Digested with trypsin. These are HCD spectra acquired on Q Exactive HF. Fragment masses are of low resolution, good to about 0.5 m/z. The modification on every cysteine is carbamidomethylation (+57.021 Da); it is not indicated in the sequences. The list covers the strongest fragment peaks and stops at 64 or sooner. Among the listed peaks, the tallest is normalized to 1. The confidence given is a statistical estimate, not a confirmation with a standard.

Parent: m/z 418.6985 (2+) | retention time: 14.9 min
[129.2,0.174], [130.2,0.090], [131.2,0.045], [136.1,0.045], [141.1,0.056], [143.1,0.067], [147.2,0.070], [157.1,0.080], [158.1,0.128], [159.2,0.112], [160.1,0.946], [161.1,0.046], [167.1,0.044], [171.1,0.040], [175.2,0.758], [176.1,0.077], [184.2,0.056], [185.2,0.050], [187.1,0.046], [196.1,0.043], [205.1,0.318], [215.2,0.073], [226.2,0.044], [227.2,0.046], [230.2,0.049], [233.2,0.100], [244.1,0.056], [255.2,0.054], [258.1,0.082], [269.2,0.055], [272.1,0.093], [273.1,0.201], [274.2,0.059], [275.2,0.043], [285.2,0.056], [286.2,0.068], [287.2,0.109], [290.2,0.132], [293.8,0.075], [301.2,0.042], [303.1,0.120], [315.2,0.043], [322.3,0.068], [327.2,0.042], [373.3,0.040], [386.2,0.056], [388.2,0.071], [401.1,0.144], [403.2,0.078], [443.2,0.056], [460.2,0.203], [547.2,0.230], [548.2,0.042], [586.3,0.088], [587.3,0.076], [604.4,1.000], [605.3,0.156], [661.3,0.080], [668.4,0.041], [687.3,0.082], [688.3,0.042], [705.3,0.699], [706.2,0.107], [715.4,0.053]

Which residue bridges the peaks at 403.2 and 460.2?
Spacing 57.0 -> glycine (G), residue mass 57.0.

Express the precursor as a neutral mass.
(m/z − 1.00728) × 2 = 835.382 Da.

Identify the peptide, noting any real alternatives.
MTGSGIDR, 0.99

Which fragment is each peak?
157.1 -> y1-H2O | 158.1 -> y1-NH3 | 175.2 -> y1 | 205.1 -> a2 | 233.2 -> b2 | 272.1 -> b3-H2O or y2-H2O | 273.1 -> y2-NH3 or b3-NH3 | 290.2 -> y2 or b3 | 303.1 -> y6²⁺ | 403.2 -> y3 | 443.2 -> y4-NH3 | 460.2 -> y4 | 547.2 -> y5 or b6 | 586.3 -> y6-H2O | 604.4 -> y6 | 605.3 -> y6 isotope | 687.3 -> y7-H2O | 705.3 -> y7 | 706.2 -> y7 isotope

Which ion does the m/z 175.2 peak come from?
At m/z 175.2 the ion is y1, which denotes the last residue (R), charge 1+.

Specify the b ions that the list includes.
b2.

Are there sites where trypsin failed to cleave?
None.

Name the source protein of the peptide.
Carnitine O-palmitoyltransferase 1, liver isoform (CPT1A, P50416), residues 648 to 655.